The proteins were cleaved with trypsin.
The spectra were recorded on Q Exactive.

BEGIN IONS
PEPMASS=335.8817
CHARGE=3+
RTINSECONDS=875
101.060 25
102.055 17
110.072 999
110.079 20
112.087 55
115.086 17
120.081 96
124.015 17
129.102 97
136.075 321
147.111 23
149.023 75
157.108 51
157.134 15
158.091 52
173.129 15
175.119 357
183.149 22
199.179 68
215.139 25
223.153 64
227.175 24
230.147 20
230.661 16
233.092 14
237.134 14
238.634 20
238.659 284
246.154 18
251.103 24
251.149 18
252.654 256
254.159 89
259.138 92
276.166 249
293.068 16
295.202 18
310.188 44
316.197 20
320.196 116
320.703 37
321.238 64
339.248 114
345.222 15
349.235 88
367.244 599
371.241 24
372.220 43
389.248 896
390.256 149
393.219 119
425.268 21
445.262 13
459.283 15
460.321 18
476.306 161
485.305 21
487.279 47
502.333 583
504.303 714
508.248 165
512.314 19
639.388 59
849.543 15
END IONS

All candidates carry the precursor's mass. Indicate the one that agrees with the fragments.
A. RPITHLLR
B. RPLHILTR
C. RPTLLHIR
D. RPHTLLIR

Answer B: RPLHILTR. Count of matched b and y ions: 7 for A, 11 for B, 4 for C and 4 for D.

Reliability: high, 99%
Assignments: 110.072 H immonium, 112.087 R-NH3 immonium, 157.108 y1-H2O, 158.091 y1-NH3, 175.119 y1, 199.179 internal IL-CO, 215.139 internal LT, 223.153 internal LH-CO, 227.175 internal IL, 237.134 b2-NH3, 251.149 internal LH, 252.654 b4++, 254.159 b2, 259.138 y2-NH3, 276.166 y2, 320.196 y5++, 339.248 a3, 349.235 b3-H2O, 367.244 b3, 371.241 y3-H2O, 372.220 y3-NH3, 389.248 y3, 425.268 y7++, 476.306 a4, 485.305 y4-NH3, 487.279 b4-NH3, 502.333 y4, 504.303 b4, 639.388 y5